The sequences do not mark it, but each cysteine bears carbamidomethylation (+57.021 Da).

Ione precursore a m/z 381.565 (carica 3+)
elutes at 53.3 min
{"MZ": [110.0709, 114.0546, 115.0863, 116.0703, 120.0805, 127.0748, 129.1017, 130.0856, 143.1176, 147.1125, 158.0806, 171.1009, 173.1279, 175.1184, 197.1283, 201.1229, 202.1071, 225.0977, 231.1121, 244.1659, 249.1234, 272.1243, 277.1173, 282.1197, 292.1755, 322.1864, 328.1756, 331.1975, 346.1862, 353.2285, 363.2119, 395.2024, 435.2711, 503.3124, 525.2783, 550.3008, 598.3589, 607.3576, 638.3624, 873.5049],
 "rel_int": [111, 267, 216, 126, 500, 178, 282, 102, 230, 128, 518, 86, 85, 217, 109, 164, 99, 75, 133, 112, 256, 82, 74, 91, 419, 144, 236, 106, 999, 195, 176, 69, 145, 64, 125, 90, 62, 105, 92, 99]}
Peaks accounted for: y1-18 = 129.1017, a2 = 143.1176, y1 = 147.1125, y1-17 = 130.0856, y8 = 873.5049, y4 = 503.3124
ID: VAVGDVVKVEK
Certainty: 90%
Modifications: none; Monoisotopic mass: 1141.6707 Da; Explained intensity: 12%; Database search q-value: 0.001; Neutral mass: 1141.673 Da

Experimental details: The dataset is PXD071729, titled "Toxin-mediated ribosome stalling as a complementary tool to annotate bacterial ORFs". Derived from Mycobacterium tuberculosis H37Rv. The enzyme used for digestion was trypsin. The data come from Orbitrap Eclipse.